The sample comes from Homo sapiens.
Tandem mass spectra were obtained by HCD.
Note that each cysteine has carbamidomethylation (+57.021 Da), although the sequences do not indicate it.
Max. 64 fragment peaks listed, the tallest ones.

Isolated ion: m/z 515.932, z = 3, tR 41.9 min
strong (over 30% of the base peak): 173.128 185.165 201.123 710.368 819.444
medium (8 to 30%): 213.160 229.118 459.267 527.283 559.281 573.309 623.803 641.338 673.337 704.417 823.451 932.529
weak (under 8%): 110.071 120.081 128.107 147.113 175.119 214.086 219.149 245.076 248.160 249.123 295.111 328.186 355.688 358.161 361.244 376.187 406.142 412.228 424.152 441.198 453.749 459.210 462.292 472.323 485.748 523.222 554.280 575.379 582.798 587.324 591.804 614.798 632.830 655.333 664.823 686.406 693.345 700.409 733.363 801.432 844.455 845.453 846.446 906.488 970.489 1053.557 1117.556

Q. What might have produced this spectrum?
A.
1) SIVEFM(ox)IHNGNLR: 0.99

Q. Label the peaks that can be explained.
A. 175.119 = y1, 459.267 = y4, 573.309 = y5, 710.368 = y6, 355.688 = y6^2+, 823.451 = y7, 412.228 = y7^2+, 970.489 = y8, 485.748 = y8^2+, 1117.556 = y9, 559.281 = y9^2+, 623.803 = y10^2+, 673.337 = y11^2+, 201.123 = b2, 693.345 = y6-17, 906.488 = y8-64, 453.749 = y8-64^2+, 1053.557 = y9-64, 527.283 = y9-64^2+, 591.804 = y10-64^2+, 614.798 = y10-18^2+, 641.338 = y11-64^2+, 664.823 = y11-17^2+, 173.128 = a2, 185.165 = internal-IV-28, 213.160 = internal-IV, 229.118 = internal-VE, 295.111 = internal-FM(ox), 376.187 = internal-VEF, 406.142 = internal-EFM(ox)-18, 424.152 = internal-EFM(ox), 523.222 = internal-VEFM(ox), 110.071 = Imm-H, 120.081 = Imm-F